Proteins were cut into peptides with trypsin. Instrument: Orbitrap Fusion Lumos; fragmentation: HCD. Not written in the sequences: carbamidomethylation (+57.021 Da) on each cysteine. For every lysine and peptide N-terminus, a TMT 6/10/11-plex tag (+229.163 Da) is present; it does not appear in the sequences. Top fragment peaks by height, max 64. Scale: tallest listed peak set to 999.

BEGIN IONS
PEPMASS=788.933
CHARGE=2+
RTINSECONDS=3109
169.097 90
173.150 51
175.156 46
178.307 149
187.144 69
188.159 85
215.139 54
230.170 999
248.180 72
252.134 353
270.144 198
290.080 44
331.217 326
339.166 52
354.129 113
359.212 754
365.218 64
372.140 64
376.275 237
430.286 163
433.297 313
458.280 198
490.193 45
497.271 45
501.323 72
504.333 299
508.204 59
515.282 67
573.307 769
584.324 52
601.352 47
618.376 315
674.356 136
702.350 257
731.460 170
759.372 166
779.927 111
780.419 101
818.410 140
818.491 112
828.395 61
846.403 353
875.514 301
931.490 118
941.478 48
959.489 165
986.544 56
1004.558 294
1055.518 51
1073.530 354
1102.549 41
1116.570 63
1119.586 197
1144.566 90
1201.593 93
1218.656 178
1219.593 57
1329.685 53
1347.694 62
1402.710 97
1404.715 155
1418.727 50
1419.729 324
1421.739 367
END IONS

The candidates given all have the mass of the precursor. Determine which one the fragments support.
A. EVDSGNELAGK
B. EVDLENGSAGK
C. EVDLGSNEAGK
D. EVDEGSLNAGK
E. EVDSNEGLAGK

Candidate D.

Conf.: high
Interpreted peaks: cleaved tag (230.17), a1 (331.22), b1 (359.21), y1 (376.28), a2 (430.29), y2 (433.30), b2 (458.28), y3 (504.33), b3 (573.31), y4-17 (601.35), y4 (618.38), a4 (674.36), b4 (702.35), y5 (731.46), b5 (759.37), precursor-18(2+) (779.93), precursor-17(2+) (780.42), a6 (818.41), y6 (818.49), b6-18 (828.40), b6 (846.40), y7 (875.51), a7 (931.49), b7-18 (941.48), b7 (959.49), y8-18 (986.54), y8 (1004.56), b8-18 (1055.52), b8 (1073.53), y9-17 (1102.55), a9 (1116.57), y9 (1119.59), b9 (1144.57), b10 (1201.59), y10 (1218.66)